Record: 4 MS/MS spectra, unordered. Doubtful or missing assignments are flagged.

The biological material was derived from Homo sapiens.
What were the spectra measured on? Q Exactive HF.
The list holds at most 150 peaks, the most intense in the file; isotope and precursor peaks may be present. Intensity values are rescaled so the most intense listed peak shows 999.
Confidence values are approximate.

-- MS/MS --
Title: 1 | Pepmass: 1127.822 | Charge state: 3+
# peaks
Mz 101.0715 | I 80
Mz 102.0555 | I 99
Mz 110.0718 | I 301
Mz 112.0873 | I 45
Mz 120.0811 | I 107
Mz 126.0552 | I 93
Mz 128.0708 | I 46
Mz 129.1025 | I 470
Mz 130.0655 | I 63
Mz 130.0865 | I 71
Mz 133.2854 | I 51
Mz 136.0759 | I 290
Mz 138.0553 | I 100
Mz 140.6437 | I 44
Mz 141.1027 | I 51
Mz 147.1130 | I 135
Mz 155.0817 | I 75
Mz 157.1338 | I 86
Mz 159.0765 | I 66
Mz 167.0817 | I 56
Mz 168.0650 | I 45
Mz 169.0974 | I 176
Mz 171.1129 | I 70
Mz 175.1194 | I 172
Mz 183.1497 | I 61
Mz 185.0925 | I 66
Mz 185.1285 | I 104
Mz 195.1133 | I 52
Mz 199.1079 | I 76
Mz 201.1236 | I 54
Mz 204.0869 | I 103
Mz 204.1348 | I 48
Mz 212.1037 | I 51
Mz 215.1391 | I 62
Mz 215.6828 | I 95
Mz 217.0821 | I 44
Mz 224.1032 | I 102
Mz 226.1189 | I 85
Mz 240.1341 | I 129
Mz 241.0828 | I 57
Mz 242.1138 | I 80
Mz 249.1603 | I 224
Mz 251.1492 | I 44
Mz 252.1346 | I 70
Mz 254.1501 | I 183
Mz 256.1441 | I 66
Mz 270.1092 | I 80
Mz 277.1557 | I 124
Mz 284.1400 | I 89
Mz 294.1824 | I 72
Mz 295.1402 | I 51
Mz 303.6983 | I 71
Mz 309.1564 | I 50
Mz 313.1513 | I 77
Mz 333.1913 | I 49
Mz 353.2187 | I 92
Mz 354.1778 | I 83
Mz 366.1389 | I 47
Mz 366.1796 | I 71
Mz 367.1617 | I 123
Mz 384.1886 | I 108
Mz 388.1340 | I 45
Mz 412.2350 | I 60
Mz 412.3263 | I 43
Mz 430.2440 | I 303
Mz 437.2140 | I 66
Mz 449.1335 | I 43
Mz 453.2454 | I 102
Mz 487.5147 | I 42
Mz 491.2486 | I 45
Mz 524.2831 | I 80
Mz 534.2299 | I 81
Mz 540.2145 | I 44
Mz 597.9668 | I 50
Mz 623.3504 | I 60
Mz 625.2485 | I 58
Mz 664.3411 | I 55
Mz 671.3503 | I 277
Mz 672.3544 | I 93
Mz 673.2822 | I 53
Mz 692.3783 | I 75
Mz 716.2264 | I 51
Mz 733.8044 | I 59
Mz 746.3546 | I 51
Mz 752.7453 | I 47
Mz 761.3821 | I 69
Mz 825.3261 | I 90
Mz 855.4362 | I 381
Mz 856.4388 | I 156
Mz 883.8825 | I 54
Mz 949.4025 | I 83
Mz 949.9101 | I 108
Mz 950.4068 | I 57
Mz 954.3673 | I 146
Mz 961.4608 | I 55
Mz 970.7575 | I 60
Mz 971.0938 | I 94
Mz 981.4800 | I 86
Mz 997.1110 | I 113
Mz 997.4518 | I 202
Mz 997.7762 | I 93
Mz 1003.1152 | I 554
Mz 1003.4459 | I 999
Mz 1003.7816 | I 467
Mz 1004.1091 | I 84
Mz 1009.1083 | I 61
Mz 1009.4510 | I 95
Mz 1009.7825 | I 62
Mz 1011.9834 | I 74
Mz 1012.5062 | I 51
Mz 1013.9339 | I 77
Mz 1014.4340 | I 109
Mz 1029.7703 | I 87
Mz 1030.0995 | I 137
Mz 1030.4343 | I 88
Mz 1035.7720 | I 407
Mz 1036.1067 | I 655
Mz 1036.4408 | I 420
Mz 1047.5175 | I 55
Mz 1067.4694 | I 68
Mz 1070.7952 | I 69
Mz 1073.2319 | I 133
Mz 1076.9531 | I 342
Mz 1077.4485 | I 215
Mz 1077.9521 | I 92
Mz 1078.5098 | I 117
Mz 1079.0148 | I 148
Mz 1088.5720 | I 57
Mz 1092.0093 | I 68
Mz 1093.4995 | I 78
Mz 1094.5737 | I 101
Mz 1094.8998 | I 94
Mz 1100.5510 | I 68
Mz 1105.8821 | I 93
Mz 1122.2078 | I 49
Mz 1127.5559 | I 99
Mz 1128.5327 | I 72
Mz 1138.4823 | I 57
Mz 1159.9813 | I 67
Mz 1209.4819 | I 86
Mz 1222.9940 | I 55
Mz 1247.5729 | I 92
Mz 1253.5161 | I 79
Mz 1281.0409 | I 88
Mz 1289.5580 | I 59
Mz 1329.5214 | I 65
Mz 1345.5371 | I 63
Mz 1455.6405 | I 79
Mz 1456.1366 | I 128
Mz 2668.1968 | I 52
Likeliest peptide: no peptide assigned
Observed mass: 3380.444 Da

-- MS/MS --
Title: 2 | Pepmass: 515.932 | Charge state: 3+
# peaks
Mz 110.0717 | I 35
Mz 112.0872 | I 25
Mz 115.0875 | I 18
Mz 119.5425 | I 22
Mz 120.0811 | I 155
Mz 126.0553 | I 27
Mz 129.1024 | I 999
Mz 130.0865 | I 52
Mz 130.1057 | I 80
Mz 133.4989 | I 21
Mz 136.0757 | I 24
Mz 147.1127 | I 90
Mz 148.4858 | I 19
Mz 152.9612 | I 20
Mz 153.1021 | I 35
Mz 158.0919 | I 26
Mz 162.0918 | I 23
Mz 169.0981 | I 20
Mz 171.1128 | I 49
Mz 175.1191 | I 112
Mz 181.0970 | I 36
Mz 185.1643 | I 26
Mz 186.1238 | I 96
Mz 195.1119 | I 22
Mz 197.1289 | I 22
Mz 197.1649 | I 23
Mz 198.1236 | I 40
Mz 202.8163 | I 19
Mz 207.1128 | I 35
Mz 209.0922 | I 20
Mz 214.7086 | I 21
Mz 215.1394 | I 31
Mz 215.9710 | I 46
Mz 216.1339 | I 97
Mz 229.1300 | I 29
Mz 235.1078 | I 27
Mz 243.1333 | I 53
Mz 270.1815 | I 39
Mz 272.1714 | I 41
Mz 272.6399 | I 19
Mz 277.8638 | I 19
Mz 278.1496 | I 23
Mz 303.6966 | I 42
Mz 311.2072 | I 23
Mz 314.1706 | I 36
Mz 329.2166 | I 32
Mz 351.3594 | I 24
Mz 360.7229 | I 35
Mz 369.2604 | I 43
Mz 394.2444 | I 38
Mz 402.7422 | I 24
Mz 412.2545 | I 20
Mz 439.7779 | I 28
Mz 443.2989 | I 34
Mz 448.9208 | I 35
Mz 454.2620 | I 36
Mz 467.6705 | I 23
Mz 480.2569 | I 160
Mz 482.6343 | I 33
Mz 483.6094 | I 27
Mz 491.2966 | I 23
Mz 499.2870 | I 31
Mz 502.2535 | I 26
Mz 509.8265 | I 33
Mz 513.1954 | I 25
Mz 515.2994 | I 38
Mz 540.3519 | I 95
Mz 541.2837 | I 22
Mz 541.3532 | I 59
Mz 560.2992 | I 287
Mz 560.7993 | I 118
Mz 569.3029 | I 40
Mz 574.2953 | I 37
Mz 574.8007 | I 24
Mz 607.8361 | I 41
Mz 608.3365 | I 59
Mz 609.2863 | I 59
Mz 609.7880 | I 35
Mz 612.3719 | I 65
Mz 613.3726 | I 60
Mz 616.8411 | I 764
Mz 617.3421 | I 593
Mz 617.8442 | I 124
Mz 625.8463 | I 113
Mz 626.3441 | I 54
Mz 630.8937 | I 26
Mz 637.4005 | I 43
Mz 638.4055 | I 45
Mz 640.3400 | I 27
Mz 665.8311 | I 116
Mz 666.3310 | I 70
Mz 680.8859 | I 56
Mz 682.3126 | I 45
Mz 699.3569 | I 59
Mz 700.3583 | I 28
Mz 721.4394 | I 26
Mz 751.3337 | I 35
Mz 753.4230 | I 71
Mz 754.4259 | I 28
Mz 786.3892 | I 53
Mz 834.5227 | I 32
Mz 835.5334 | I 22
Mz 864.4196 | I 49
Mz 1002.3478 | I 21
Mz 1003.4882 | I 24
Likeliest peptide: SKLVRLS[Phospho]SDSFAR
Posterior probability: 90%
Other contenders: SKLVRLSS[Phospho]DSFAR - 5%
Matched intensity: 44%
Protein match: Bcl-2-like protein 12 (BCL2L12, Q9HB09)
Species: Homo sapiens
Observed mass: 1544.774 Da
Order taken from the database: S1-K2, V4-S7, S8-D9, S10-A12
Assigned peaks (top candidate): [(175.1191, "y1"), (480.2569, "y4"), (682.3126, "y6"), (609.2863, "y10^2"), (665.8311, "y11^2"), (216.1339, "b2"), (329.2166, "b3"), (158.0919, "y1-NH3"), (229.1300, "y2-NH3"), (751.3337, "y7-H3PO4"), (864.4196, "y8-H3PO4"), (560.2992, "y10-H3PO4^2"), (616.8411, "y11-H3PO4^2"), (680.8859, "y12-H3PO4^2"), (198.1236, "b2-H2O"), (311.2072, "b3-H2O"), (369.2604, "int LVR"), (112.0872, "imm R-NH3"), (120.0811, "imm F"), (560.7993, "y10-H3PO4^2+i"), (609.7880, "y10^2+i"), (617.3421, "y11-H3PO4^2+i"), (617.8442, "y11-H3PO4^2+2i"), (666.3310, "y11^2+i")]

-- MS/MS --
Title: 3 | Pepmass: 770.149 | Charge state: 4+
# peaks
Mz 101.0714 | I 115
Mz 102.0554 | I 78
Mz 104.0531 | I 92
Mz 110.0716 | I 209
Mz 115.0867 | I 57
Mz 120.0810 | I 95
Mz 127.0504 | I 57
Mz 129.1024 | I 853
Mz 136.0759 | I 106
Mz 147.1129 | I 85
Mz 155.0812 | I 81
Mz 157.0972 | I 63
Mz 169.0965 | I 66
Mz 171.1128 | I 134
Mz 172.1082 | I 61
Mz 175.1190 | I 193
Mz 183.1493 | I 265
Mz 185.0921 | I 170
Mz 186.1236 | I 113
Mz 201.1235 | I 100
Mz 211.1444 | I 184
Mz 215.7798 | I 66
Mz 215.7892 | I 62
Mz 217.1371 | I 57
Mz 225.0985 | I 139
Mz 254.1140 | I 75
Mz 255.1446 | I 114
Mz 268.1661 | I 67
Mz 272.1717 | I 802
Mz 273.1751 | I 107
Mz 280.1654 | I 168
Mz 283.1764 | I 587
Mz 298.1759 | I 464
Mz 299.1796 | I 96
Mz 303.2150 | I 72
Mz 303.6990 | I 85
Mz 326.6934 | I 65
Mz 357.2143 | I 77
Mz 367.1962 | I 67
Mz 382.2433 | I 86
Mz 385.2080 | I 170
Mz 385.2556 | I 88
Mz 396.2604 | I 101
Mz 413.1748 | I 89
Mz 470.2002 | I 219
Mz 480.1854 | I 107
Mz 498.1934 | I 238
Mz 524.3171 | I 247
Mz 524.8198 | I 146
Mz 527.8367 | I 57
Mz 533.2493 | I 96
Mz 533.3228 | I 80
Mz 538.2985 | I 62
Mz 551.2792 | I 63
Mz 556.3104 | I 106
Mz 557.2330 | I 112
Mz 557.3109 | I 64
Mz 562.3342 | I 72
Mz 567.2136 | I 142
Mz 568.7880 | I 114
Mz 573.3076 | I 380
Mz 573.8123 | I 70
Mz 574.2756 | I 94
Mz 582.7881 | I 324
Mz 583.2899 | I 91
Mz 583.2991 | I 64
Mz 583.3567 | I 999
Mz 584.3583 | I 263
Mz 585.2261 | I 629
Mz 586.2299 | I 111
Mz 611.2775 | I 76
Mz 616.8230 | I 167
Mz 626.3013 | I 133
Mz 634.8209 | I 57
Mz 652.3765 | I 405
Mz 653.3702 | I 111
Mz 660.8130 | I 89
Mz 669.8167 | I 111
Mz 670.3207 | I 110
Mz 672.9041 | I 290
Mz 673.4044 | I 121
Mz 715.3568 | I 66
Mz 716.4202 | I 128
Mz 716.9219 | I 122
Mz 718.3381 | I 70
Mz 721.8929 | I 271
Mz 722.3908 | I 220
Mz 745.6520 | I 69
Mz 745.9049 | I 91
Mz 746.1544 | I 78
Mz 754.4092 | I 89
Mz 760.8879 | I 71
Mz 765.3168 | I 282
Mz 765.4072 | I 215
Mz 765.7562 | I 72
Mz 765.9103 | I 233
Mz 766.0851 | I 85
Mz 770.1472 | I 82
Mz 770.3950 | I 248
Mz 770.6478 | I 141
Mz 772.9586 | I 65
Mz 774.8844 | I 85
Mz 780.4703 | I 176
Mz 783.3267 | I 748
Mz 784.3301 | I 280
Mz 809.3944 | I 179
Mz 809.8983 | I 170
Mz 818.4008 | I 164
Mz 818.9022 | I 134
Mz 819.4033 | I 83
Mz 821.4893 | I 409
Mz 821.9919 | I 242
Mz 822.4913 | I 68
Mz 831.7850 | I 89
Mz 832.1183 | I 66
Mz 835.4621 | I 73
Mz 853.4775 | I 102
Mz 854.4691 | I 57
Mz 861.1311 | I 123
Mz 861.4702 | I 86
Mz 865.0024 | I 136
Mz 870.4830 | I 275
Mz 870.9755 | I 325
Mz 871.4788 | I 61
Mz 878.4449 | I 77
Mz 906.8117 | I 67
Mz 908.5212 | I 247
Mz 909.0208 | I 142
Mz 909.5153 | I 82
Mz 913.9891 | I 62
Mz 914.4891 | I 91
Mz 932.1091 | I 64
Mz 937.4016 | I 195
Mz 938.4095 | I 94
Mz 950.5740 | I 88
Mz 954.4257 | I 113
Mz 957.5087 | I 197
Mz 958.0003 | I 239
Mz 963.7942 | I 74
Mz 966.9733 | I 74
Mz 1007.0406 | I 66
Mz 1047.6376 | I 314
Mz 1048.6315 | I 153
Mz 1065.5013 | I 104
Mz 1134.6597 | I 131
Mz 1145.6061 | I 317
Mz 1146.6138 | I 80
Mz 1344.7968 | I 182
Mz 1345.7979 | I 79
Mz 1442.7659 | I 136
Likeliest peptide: GDTSHSPTPGKVSSPLSPLSPGIKS[Phospho]PTIPR
Posterior probability: 98%
Other contenders: none in contention
Matched intensity: 84%
Protein match: CTTNBP2 N-terminal-like protein (CTTNBP2NL, Q9P2B4)
Species: Homo sapiens
Observed mass: 3076.567 Da
Order taken from the database: G1-H5, P7-T8, P9-G10, P18-L19, P21-I23, K24-S25, P26-T27
Assigned peaks: [(175.1190, "y1"), (272.1717, "y2"), (385.2556, "y3"), (583.3567, "y5"), (878.4449, "y7"), (1145.6061, "y10"), (573.3076, "y10^2"), (616.8230, "y11^2"), (1442.7659, "y13"), (721.8929, "y13^2"), (765.4072, "y14^2"), (870.4830, "y16^2"), (913.9891, "y17^2"), (957.5087, "y18^2"), (1007.0406, "y19^2"), (765.7562, "y22^3"), (831.7850, "y24^3"), (498.1934, "b5"), (585.2261, "b6"), (783.3267, "b8"), (937.4016, "b10"), (1065.5013, "b11"), (533.2493, "b11^2"), (582.7881, "b12^2"), (626.3013, "b13^2"), (669.8167, "b14^2"), (718.3381, "b15^2"), (774.8844, "b16^2"), (818.4008, "b17^2"), (255.1446, "y2-NH3"), (283.1764, "y5-H2O^2"), (652.3765, "y6-H3PO4"), (326.6934, "y6-H3PO4^2"), (780.4703, "y7-H3PO4"), (950.5740, "y9-H3PO4"), (1047.6376, "y10-H3PO4"), (524.3171, "y10-H3PO4^2"), (1134.6597, "y11-H3PO4"), (1344.7968, "y13-H3PO4"), (672.9041, "y13-H3PO4^2"), (716.4202, "y14-H3PO4^2"), (772.9586, "y15-H3PO4^2"), (821.4893, "y16-H3PO4^2"), (865.0024, "y17-H3PO4^2"), (908.5212, "y18-H3PO4^2"), (480.1854, "b5-H2O"), (567.2136, "b6-H2O"), (765.3168, "b8-H2O"), (574.2756, "b12-NH3^2"), (660.8130, "b14-H2O^2"), (809.3944, "b17-H2O^2"), (470.2002, "a5"), (557.2330, "a6"), (745.6520, "p-H3PO4^4"), (770.1472, "p^4"), (155.0812, "int PG"), (157.0972, "int SP-CO"), (171.1128, "int GI"), (183.1493, "int PL-CO"), (185.0921, "int SP"), (186.1236, "int GK"), (201.1235, "int LS"), (211.1444, "int PL"), (225.0985, "int SH"), (268.1661, "int PGI"), (280.1654, "int SPL-H2O"), (298.1759, "int SPL"), (382.2433, "int PGKV"), (385.2080, "int SSPL"), (396.2604, "int PGIK"), (413.1748, "int TSHS"), (556.3104, "int PGKVSS"), (110.0716, "imm H"), (273.1751, "y2+i"), (299.1796, "int SPL+i"), (524.8198, "y10-H3PO4^2+i"), (557.3109, "int PGKVSS+i"), (573.8123, "y10^2+i"), (583.2899, "b12^2+i"), (583.2991, "b12^2+i"), (584.3583, "y5+i"), (586.2299, "b6+i"), (653.3702, "y6-H3PO4+i"), (670.3207, "b14^2+i"), (673.4044, "y13-H3PO4^2+i"), (716.9219, "y14-H3PO4^2+i"), (722.3908, "y13^2+i"), (745.9049, "p-H3PO4^4+i"), (746.1544, "p-H3PO4^4+2i"), (765.9103, "y14^2+i"), (766.0851, "y22^3+i"), (770.3950, "p^4+i"), (770.6478, "p^4+2i"), (784.3301, "b8+i"), (809.8983, "b17-H2O^2+i"), (818.9022, "b17^2+i"), (819.4033, "b17^2+2i"), (821.9919, "y16-H3PO4^2+i"), (822.4913, "y16-H3PO4^2+2i"), (832.1183, "y24^3+i"), (870.9755, "y16^2+i"), (871.4788, "y16^2+2i"), (909.0208, "y18-H3PO4^2+i"), (909.5153, "y18-H3PO4^2+2i"), (914.4891, "y17^2+i"), (938.4095, "b10+i"), (958.0003, "y18^2+i"), (1048.6315, "y10-H3PO4+i"), (1146.6138, "y10+i"), (1345.7979, "y13-H3PO4+i")]

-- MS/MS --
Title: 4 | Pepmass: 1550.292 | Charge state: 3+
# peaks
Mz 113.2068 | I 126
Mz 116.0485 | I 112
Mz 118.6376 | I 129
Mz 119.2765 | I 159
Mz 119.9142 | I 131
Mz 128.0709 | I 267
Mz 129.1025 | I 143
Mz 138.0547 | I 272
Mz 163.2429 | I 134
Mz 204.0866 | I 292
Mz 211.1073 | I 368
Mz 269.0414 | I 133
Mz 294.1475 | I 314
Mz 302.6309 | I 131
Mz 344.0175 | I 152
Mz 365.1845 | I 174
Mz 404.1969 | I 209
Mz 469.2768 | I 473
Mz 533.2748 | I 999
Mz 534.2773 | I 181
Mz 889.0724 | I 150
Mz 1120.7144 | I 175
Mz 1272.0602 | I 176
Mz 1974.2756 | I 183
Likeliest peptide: unassigned
Observed mass: 4647.854 Da